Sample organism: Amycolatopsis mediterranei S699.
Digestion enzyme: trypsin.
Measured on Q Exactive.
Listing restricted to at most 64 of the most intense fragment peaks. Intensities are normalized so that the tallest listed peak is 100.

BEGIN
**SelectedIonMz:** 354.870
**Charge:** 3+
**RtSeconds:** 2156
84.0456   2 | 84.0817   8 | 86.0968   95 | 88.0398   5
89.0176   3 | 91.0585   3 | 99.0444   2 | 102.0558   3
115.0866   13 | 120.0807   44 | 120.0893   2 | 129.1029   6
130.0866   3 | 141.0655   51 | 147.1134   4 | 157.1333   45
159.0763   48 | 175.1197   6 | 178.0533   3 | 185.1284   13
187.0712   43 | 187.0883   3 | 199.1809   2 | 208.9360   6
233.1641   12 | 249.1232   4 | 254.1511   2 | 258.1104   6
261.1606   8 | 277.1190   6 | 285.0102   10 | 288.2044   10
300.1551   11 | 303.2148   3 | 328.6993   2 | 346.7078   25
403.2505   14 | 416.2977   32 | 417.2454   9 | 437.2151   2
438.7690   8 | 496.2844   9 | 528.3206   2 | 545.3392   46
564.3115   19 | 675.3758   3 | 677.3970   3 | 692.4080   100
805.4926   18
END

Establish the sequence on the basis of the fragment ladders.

With a charge of 3+, the precursor at m/z 354.870 amounts to 1061.588 Da as a neutral molecule.

From the C-terminus, the y series, with water plus one proton (19.018) as its origin:
y1 147.1134: +128.0956 = K
y2 303.2148: +156.1014 = R
y3 416.2977: +113.0829 = L/I
y4 545.3392: +129.0415 = E
y5 692.4080: +147.0688 = F
y6 805.4926: +113.0846 = L/I
Taking the last y ion from MH+ leaves 257.10 = a gap that may be A + W, or C(+57.02) + P, or E + Q (this step gives no order)

b ions: N-terminus first, starting mass one proton (1.007):
b? 187.0712: +186.0639 = a gap that may be W, or A + D, or E + G (this step gives no order)
b? 258.1104: +71.0392 = A

Putting the steps together: <gap 186.0639>ALFELRK. This is not a full sequence. L is written for L/I.

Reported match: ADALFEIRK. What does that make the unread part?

- AD: calculated 186.064, observed 186.0639
Peptide mass: 1061.587 Da (calculated).

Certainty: near certain
Peak labels:
| m/z | ion |
|---|---|
| 147.1134 | y1 |
| 303.2148 | y2 |
| 416.2977 | y3 |
| 545.3392 | y4 |
| 692.4080 | y5 |
| 346.7078 | y5^2 |
| 805.4926 | y6 |
| 403.2505 | y6^2 |
| 438.7690 | y7^2 |
| 496.2844 | y8^2 |
| 187.0712 | b2 |
| 258.1104 | b3 |
| 129.1029 | y1-H2O |
| 130.0866 | y1-NH3 |
| 675.3758 | y5-NH3 |
| 159.0763 | a2 |
| 157.1333 | internal AL-CO |
| 185.1284 | internal AL |
| 233.1641 | internal LF-CO |
| 249.1232 | internal FE-CO |
| 261.1606 | internal LF |
| 277.1190 | internal FE |
| 300.1551 | internal DAL |
| 84.0456 | E-H2O immonium |
| 84.0817 | K-NH3 immonium |
| 86.0968 | L/I immonium |
| 88.0398 | D immonium |
| 102.0558 | E immonium |
| 120.0807 | F immonium |